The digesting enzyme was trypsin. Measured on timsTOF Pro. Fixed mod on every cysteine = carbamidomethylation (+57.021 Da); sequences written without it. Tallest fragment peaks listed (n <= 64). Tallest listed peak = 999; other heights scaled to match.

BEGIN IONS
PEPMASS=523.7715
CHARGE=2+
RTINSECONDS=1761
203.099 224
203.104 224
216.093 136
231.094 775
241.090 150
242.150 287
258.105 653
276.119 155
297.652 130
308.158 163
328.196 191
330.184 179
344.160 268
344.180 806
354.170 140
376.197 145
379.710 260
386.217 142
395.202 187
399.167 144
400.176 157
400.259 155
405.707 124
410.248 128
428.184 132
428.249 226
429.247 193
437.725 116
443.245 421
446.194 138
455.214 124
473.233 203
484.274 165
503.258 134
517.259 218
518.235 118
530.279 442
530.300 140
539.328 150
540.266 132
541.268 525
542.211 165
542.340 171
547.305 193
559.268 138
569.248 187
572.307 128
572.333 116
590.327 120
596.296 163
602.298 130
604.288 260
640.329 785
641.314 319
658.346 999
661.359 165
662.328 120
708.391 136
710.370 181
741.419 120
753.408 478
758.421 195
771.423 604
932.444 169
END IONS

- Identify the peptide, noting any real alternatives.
  TELVSQLQE
ID confidence: 0.99

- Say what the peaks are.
  658.346 is b6; 344.180 is b3; 640.329 is b6-H2O; 231.094 is b2; 258.105 is y2-H2O; 771.423 is b7; 753.408 is b7-H2O; 530.279 is b5; 443.245 is b4; 641.314 is b6-NH3; 242.150 is int(QL); 604.288 is y5; 428.249 is int(LVSQ); 203.104 is a2; 517.259 is y4; 276.119 is y2

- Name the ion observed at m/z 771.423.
  The ion b7 gives the peak at m/z 771.423; it corresponds to the first 7 residues (TELVSQL), charge 1+.